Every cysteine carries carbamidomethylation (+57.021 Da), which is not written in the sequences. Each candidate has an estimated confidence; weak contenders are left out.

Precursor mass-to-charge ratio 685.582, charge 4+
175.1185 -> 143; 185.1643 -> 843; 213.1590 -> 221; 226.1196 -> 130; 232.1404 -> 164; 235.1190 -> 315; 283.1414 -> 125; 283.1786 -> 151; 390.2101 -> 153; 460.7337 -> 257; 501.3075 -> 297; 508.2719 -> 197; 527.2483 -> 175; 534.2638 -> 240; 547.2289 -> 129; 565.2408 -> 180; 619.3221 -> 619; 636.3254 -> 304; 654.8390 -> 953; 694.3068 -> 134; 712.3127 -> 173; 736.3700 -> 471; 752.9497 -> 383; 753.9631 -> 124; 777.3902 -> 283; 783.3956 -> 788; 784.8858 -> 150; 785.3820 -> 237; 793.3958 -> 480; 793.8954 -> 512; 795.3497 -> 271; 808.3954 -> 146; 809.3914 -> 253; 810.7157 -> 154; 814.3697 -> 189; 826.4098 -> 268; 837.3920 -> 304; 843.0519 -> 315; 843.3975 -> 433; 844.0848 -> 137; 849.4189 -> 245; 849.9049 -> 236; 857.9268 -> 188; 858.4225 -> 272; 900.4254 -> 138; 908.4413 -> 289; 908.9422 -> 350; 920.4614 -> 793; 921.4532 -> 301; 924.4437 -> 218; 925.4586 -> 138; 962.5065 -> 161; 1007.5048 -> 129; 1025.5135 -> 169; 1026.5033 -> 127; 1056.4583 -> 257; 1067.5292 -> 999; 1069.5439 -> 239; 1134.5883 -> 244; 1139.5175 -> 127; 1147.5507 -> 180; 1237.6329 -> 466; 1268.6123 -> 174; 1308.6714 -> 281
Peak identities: {"y1": 175.1185, "y3": 508.2719, "y4": 636.3254, "y5": 783.3956, "y6": 920.4614, "y6++": 460.7337, "y7": 1067.5292, "y7++": 534.2638, "y9": 1237.6329, "y9++": 619.3221, "y10": 1308.6714, "y10++": 654.8390, "y11++": 736.3700, "y12++": 793.3958, "y13++": 857.9268, "y14++": 908.4413, "y19+++": 810.7157, "y20+++": 843.0519, "b2": 213.1590, "b7": 777.3902, "b8": 924.4437, "b9": 1025.5135, "b11": 1268.6123, "y12-NH3++": 784.8858, "b9-H2O": 1007.5048, "a2": 185.1643, "int(PH)": 235.1190, "int(PHDQS)": 565.2408, "int(PHDQSF)": 712.3127, "y12-NH3++ iso1": 785.3820, "y12++ iso1": 793.8954, "y13++ iso1": 858.4225, "y14++ iso1": 908.9422}
Candidate sequences:
  VIPHDQSFTENYAGIFHFQFWR [very strong, 99%]
Mods: none
Elemental formula: C131H175N33O33
Matched intensity: 66%
Cleavages seen: 15 of 21
From protein: Calpain-3 (Capn3, Q64691)
Position in protein: 148-169
Taxon: Mus musculus
Observed mass: 2738.299 Da
Order taken from the database: V1-I2, H4-S7, G14-I15, F20-W21

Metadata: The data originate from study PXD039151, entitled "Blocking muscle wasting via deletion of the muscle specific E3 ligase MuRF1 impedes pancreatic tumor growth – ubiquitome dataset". The analysed material came from Mus musculus. The study asks whether the muscle-specific E3 ubiquitin ligase MuRF1 is required for muscle wasting caused by pancreatic cancer. Wild-type and MuRF1 knockout mice received orthotopic KPC pancreatic tumor cells or saline (sham), and tibialis anterior muscles were collected over tumor progression. This dataset covers the ubiquitinome, measured on pooled muscle samples per group. Sample conditions: material: tibialis anterior muscle (pooled); extract: diGly (K-ε-GG) ubiquitin remnant peptide enrichment. Protease: trypsin. Instrument: Orbitrap Fusion Lumos; fragmentation: HCD.